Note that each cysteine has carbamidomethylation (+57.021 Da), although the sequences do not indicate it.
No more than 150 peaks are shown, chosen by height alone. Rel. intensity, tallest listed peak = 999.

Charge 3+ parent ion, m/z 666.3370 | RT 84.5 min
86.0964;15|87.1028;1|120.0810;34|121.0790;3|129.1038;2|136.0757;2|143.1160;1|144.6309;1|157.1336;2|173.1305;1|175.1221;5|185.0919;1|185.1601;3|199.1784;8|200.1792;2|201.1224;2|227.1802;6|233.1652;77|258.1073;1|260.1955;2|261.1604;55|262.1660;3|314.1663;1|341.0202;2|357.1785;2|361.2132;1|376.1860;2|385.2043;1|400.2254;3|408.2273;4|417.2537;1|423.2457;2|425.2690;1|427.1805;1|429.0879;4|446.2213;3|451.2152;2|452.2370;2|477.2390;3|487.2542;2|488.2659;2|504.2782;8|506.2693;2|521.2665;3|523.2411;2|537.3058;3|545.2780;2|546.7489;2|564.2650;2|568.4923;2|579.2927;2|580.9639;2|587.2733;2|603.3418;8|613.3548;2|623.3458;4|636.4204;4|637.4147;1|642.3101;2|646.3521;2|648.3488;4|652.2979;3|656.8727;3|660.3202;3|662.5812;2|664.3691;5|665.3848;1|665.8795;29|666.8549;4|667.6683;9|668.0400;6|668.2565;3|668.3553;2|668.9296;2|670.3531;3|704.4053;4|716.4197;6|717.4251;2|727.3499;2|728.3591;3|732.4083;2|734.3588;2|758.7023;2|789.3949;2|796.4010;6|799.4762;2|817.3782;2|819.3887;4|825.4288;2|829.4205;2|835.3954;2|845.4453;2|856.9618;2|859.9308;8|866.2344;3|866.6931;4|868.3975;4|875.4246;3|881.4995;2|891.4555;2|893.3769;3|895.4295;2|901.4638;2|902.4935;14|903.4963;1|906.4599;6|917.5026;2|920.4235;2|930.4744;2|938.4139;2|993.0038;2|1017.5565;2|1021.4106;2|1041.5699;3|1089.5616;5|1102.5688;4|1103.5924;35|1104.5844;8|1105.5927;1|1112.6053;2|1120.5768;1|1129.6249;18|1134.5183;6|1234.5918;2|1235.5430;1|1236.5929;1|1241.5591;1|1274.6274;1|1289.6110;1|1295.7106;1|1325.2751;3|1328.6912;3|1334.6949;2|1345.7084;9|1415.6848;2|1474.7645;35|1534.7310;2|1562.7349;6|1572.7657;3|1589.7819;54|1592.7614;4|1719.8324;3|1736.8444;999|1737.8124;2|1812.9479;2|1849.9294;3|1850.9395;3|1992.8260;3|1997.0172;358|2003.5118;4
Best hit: FIFDETDARGELVSLER, probable
Modified residues: none | Explained intensity: 66% | Backbone bonds with an ion: 11 of 16 | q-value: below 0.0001 | Protein match: 33 kDa chaperonin (hslO, A0A5E6MXQ5) | Organism: Pseudomonas fluorescens | Stretches of unproven order: T6-D7, A8-R9, E11-L12, S14-E16
Ion assignments:
mz,ion
86.0964,immonium L/I
120.0810,immonium F
173.1305,int. SL-CO
175.1221,y_1
201.1224,int. SL
233.1652,a_2
261.1604,b_2
262.1660,b_2 M+1
376.1860,int. IFD
400.2254,y_3-NH3
408.2273,b_3
423.2457,y_7^2
487.2542,y_4-NH3
504.2782,y_4
603.3418,y_5
652.2979,b_5
859.9308,y_15-H2O^2
902.4935,y_8
903.4963,y_8 M+1
1041.5699,y_9-NH3
1112.6053,y_10-NH3
1129.6249,y_10
1134.5183,b_10-H2O
1328.6912,y_12-NH3
1345.7084,y_12
1474.7645,y_13
1562.7349,b_14-H2O
1572.7657,y_14-NH3
1589.7819,y_14
1719.8324,y_15-NH3
1736.8444,y_15
1849.9294,y_16
1850.9395,y_16 M+1

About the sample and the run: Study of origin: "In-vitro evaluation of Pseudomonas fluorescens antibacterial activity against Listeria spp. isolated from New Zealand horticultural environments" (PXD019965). This one is from Pseudomonas fluorescens. Recorded for this sample: material: cells; medium: BHI broth; time: 24 h growth; extract: whole-cell lysate, tryptic digest. Protein cleavage by trypsin. Measured on TripleTOF 6600.